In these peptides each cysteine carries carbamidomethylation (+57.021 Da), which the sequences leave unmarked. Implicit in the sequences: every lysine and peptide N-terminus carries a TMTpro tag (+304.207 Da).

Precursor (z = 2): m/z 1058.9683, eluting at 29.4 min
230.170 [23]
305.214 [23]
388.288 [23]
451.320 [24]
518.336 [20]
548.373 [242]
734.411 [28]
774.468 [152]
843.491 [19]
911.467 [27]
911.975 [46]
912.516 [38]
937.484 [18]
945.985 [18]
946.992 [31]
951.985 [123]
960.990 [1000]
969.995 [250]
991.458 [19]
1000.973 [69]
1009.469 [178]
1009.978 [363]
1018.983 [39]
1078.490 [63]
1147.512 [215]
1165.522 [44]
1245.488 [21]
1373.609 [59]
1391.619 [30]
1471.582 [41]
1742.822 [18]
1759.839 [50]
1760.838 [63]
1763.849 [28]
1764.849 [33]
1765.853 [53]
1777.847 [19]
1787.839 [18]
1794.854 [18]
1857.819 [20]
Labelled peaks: y(1)+ +K = 451.320, y(2)+ +P = 548.373, y(4)+ +PE = 774.468, b(2)+ +GR = 518.336, b(4)+ +SE = 734.411, b(6)+ +CD = 1009.469, y(5)-H3PO4+ = 843.491, b(6)-H2O+ = 991.458, b(7)-H3PO4+ = 1078.490, b(8)-H3PO4+ = 1245.488, b(10)-H3PO4+ = 1471.582, precursor-H3PO4++ = 1009.978, cleaved tag = 305.214
Assignment: GRSECDS(+79.97)S(+79.97)PEPK
Certainty: 99%
Close rivals: none in contention
Monoisotopic mass: 2115.9194 Da
Precursor error: +1.2 ppm
Matched intensity: 33%
Cleavages seen: 6 of 11
Protein: Serine/arginine repetitive matrix protein 2 (SRRM2, Q9UQ35)
Position in protein: 1476-1487
Protein's organism: Homo sapiens

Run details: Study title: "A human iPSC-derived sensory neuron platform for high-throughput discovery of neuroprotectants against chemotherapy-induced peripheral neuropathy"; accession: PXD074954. Organism of origin: Homo sapiens. Experimental condition: run type: fraction series; extract: Fe-NTA phosphopeptide enrichment; fraction: 9. The protease used was trypsin. Data were collected with HCD fragmentation on Orbitrap Ascend.